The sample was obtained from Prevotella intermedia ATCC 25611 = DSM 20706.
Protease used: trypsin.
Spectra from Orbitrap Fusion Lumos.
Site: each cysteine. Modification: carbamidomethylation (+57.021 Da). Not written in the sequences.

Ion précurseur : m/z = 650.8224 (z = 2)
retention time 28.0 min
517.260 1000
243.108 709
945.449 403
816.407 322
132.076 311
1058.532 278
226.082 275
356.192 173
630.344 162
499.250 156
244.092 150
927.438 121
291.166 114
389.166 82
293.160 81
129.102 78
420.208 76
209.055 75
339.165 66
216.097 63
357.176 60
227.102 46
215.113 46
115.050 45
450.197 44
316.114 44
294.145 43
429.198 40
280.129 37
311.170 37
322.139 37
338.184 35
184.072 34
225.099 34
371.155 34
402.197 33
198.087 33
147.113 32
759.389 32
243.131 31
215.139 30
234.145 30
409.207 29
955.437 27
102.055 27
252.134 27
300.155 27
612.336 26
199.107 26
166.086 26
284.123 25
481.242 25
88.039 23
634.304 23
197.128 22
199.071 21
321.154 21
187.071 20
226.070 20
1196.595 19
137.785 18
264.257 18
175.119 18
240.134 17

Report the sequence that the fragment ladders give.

Given a precursor m/z of 650.8224 and a charge of 2+, the neutral mass equals 1299.630 Da.

y series, read from the C-terminus, starting from water plus a proton (19.018):
y1 147.113: +128.095 = K
y2 234.145: +87.032 = S
y3 291.166: +57.021 = G
y4 420.208: +129.042 = E
y5 517.260: +97.052 = P
y6 630.344: +113.084 = L/I
y7 759.389: +129.045 = E
y8 816.407: +57.018 = G
y9 945.449: +129.042 = E
y10 1058.532: +113.083 = L/I
Last y ion to whole peptide (MH+): 242.11 = maybe N + Q; order not shown

b series, read from the N-terminus, starting from a proton (1.007):
b2 243.108: +242.101 = maybe N + Q; order not shown
b3 356.192: +113.084 = L/I

Sequence with mass gaps: (242.101 Da)LEGELPEGSK. L stands for leucine or isoleucine, which have the same mass.

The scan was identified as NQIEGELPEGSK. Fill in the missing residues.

NQ weighs 242.102, for the gap of 242.101.
The whole peptide comes to 1299.631 Da, against 1299.630 measured.

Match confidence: 0.99
Labelled peaks: 147.11: y1+, 234.15: y2+, 291.17: y3+, 420.21: y4+, 517.26: y5+, 630.34: y6+, 759.39: y7+, 816.41: y8+, 945.45: y9+, 1058.53: y10+, 243.11: b2+, 356.19: b3+, 129.10: y1-H2O+, 402.20: y4-H2O+, 499.25: y5-H2O+, 612.34: y6-H2O+, 927.44: y9-H2O+, 225.10: b2-H2O+, 226.08: b2-NH3+, 338.18: b3-H2O+, 339.17: b3-NH3+, 215.11: a2+, 187.07: internal EG, 199.11: internal PE-CO, 215.14: internal IE-CO, 227.10: internal PE, 243.13: internal IE, 284.12: internal PEG, 300.16: internal IEG, 316.11: internal EGE, 371.16: internal PEGS, 429.20: internal IEGE, 102.06: imm E